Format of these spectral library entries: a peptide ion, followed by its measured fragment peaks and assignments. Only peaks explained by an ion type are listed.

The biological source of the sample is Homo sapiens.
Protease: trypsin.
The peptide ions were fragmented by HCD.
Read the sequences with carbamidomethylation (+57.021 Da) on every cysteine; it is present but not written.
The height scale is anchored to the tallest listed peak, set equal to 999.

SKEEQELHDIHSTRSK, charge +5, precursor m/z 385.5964
101.071 [55] immonium Q
102.055 [261] immonium E
110.072 [762] immonium H
129.102 [999] y1-H2O
198.124 [80] b2-H2O
216.134 [172] b2
239.133 [106] y6+++
251.150 [121] int. LH
253.093 [193] int. HD
276.828 [278] y7+++
289.667 [190] y5++
327.167 [106] b3-H2O
345.177 [88] b3
349.190 [112] y6-H2O++
358.196 [338] y6++
360.857 [271] y9+++
366.178 [123] int. LHD
382.192 [53] parent-NH3^5
382.392 [66] parent-NH3^5 isotope
398.551 [186] y10+++
441.563 [55] y11+++
456.211 [63] b4-H2O
472.252 [212] y8++
474.215 [59] b4
491.232 [67] b8++
540.783 [250] y9++
578.326 [410] y5
715.386 [50] y6
P(correct): 99%

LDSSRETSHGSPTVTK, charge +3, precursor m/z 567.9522
110.072 [886] immonium H
129.102 [942] y1-H2O
130.086 [635] y1-NH3
147.113 [999] y1
171.113 [96] int. PT-CO
181.097 [114] int. PT-H2O
199.107 [128] int. PT
201.123 [271] a2
229.118 [278] b2
230.149 [309] y2-H2O
248.160 [929] y2
347.229 [128] y3
413.724 [473] y8++
491.913 [552] y14+++
498.228 [150] b9-H2O++
507.237 [294] b9++
535.746 [349] b10++
545.329 [384] y5
561.948 [622] parent-H2O+++
570.257 [244] b11-H2O++
579.263 [712] b11++
627.788 [111] b12++
632.361 [175] y6
669.307 [983] b13-H2O++
678.311 [456] b13++
689.383 [893] y7
693.848 [104] y13++
718.839 [277] b14-H2O++
727.844 [214] b14++
728.349 [221] b14++ isotope
728.855 [227] y14-NH3++
737.367 [525] y14++
769.363 [282] b15-H2O++
785.873 [103] y15-H2O++
786.368 [136] y15-NH3++
789.374 [105] b7
794.880 [737] y15++
848.406 [114] a8
858.393 [198] b8-H2O
876.403 [564] b8
1013.466 [134] b9
1139.500 [109] b11-H2O
1157.520 [213] b11
P(correct): 99%

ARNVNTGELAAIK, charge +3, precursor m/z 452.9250
102.055 [261] immonium E
129.102 [758] y1-H2O
130.086 [525] y1-NH3
141.066 [186] int. TG-H2O
147.113 [823] y1
157.134 [151] int. LA-CO
159.076 [172] int. TG
185.128 [168] int. LA
211.119 [108] b2-NH3
228.146 [136] b2
256.166 [268] int. LAA
260.197 [454] y2
319.670 [138] b6-H2O++
328.676 [112] b6++
331.233 [448] y3
342.188 [580] b3
348.181 [238] b7-H2O++
348.678 [116] b7-NH3++
385.210 [106] int. ELAA
402.271 [869] y4
412.702 [178] b8-H2O++
413.261 [311] a4
441.256 [594] b4
469.245 [119] b9-H2O++
515.354 [780] y5
555.300 [999] b5
626.382 [102] y6-H2O
644.395 [557] y6
696.341 [143] b7-NH3
701.419 [713] y7
713.368 [171] b7
802.463 [191] y8
824.397 [168] b8-H2O
825.381 [277] b8-NH3
842.409 [260] b8
P(correct): 99%